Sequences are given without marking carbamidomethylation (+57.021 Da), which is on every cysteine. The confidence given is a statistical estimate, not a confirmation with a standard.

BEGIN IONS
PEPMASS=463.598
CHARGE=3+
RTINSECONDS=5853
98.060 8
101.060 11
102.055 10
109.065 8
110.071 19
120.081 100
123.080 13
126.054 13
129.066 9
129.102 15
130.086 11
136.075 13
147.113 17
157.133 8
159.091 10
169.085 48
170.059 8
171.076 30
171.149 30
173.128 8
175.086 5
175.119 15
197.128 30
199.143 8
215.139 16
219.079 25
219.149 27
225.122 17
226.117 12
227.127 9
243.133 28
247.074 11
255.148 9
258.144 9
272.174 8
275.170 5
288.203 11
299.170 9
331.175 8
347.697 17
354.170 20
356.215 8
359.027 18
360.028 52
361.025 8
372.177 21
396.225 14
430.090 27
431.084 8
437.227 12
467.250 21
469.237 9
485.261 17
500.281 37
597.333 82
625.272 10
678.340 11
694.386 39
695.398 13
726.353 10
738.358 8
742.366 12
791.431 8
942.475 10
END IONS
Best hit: ELELLPPPPQQK 99%
Calculated mass: 1387.7711 Da
Explained intensity: 38%
Backbone bonds with an ion: 9 of 11
From protein: Crooked neck-like protein 1 (Crnkl1, P63154)
Organism: Mus musculus
Identified fragments:
102.055  a1
129.102  y1-H2O
130.086  y1-NH3
147.113  y1
215.139  a2
225.122  b2-H2O
243.133  b2
258.144  y2-NH3
275.170  y2
299.170  y5(2+)
347.697  y6(2+)
354.170  b3-H2O
356.215  internal LEL
372.177  b3
396.225  y7(2+)
467.250  b4-H2O
485.261  b4
500.281  y4
597.333  y5
694.386  y6
695.398  b6
791.431  y7

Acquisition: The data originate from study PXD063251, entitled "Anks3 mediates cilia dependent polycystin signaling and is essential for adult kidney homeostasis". Sample from Mus musculus. The sample: strain: Pkd1 flox/flox; Pax8rtTA; TetOCre; material: primary kidney cell culture; extract: anti-Anks3 immunoprecipitate, 75 kDa gel band. The digestion used trypsin. Data acquired on Q Exactive Plus.